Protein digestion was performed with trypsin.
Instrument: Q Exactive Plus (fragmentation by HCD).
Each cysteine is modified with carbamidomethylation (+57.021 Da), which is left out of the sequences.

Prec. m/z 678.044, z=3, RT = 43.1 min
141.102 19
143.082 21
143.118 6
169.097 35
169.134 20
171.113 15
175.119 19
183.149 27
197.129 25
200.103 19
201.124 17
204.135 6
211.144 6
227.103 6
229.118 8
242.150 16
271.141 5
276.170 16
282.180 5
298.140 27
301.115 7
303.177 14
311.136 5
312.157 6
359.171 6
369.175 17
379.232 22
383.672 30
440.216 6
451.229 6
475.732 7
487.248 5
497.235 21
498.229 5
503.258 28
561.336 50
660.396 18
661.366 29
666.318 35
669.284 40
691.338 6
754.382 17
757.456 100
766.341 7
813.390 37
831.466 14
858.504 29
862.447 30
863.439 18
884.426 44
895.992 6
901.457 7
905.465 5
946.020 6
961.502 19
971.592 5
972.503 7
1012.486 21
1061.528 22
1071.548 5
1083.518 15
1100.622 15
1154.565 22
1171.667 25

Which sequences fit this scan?
1. AAVESGAFKAEITPVSVVTR | 0.99

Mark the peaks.
175.12 (y1+), 276.17 (y2+), 561.34 (y5+), 757.46 (y7+), 379.23 (y7++), 858.50 (y8+), 971.59 (y9+), 1100.62 (y10+), 1171.67 (y11+), 831.47 (y16++), 895.99 (y17++), 143.08 (b2+), 242.15 (b3+), 1061.53 (b11+), 440.22 (b5-H2O+), 497.24 (b6-H2O+)
Further peaks fit a co-eluting peptide: KTNPNAQFAVVSNPEFLR (3+, m/z 678.03): 661.37 (y5+), 754.38 (b7+), 862.45 (y7+), 901.46 (b8+)